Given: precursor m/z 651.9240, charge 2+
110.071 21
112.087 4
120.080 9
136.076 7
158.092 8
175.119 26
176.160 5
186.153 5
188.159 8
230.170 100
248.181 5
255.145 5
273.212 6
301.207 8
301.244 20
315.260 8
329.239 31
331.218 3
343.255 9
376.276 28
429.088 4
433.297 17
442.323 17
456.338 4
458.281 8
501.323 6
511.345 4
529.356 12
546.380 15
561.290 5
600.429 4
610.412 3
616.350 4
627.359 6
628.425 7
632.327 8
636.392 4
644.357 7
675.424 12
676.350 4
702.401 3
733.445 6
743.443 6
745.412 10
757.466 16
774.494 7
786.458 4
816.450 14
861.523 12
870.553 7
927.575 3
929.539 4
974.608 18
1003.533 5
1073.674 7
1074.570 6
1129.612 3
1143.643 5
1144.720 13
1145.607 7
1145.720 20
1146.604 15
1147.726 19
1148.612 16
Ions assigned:
| m/z | ion |
|---|---|
| 376.28 | y1+ |
| 433.30 | y2+ |
| 546.38 | y3+ |
| 675.42 | y4+ |
| 774.49 | y5+ |
| 861.52 | y6+ |
| 974.61 | y7+ |
| 329.24 | b1+ |
| 442.32 | b2+ |
| 529.36 | b3+ |
| 628.43 | b4+ |
| 757.47 | b5+ |
| 870.55 | b6+ |
| 927.58 | b7+ |
| 511.35 | b3-H2O+ |
| 610.41 | b4-H2O+ |
| 301.24 | a1+ |
| 600.43 | a4+ |
| 230.17 | tag ion |
Best hit: [+229.1629]-VLSVELGK[+229.1629] (0.99)
Precursor mass error: +0.8 ppm | Intensity explained: 48% | Backbone bonds with an ion: 7 of 7 | Protein match: Acyl-CoA (8-3)-desaturase (Fads1, Q920R3) | Taxon: Rattus norvegicus | Neutral mass: 1301.833 Da | Stretches of unproven order: none

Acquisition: The origin of the sample is Rattus norvegicus. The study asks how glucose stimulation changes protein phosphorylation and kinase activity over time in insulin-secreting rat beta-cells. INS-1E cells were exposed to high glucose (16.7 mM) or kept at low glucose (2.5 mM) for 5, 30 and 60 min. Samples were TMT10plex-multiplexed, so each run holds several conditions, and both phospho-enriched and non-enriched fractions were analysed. Sample details: strain: INS-1E; material: cell lysate; medium: Krebs-Ringer bicarbonate HEPES buffer; multiplexed conditions: high glucose 16.7 mM and low glucose 2.5 mM at 5, 30 and 60 min. The proteins underwent trypsin digestion. The mass spectrometer used for acquisition was LTQ Orbitrap Elite.